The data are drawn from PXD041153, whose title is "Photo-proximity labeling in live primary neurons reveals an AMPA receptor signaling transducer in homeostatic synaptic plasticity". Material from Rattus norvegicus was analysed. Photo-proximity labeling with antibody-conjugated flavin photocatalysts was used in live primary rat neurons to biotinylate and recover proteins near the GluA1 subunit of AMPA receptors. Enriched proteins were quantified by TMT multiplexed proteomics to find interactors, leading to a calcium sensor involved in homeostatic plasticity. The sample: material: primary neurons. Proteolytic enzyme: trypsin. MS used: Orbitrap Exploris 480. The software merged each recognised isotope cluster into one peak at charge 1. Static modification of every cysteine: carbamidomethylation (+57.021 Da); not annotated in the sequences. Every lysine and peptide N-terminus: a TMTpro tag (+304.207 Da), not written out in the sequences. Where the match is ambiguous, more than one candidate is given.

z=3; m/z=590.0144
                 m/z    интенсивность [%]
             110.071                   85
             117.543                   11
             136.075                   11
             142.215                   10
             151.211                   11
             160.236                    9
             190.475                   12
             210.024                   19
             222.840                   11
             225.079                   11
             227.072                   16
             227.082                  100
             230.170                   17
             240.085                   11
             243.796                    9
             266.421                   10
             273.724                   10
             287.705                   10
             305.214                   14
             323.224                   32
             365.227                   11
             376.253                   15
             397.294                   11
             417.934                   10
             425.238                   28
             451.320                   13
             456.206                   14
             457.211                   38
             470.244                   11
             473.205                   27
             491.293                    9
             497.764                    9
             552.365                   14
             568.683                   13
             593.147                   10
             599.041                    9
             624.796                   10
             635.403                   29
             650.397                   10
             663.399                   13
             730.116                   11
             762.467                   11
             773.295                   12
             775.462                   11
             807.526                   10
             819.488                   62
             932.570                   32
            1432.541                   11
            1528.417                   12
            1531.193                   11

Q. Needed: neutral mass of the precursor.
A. The value is 1767.021 Da, the product of (m/z − 1.00728) and 3.

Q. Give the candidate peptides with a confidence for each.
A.
1. ALSSVGLHM(ox)TK: 0.99

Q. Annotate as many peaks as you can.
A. 451.320 y1, 552.365 y2, 376.253 b1, 663.399 b4, 762.467 b5, 819.488 b6, 932.570 b7, 635.403 a4, 568.683 precursor-CH4SO+++, 110.071 imm H, 305.214 cleaved tag

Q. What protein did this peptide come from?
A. Spliceosome associated factor 3, U4/U6 recycling protein (Sart3, D3ZAS8), residues 212 to 222.

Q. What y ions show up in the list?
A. y1 and y2.